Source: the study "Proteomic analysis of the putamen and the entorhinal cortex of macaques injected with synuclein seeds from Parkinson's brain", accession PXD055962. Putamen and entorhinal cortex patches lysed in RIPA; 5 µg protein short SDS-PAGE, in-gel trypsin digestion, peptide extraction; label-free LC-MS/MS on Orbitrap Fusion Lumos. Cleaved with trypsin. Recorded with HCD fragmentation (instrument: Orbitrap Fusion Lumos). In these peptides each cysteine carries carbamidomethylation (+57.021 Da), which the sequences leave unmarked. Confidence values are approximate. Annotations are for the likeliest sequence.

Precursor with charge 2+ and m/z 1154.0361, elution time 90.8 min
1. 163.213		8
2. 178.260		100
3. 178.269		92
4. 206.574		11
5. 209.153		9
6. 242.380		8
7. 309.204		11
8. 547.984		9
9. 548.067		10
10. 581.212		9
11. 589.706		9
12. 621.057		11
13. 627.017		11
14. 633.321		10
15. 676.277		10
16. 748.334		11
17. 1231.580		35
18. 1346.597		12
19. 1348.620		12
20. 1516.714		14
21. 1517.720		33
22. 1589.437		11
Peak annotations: 748.334 y6, 1231.580 y10, 1346.597 y11 +D, 1516.714 y13 +GL
Peptide matches:
#1 EDQFSALGLDPCLLEDELDK, 60%
Precursor neutral mass: 2306.058 Da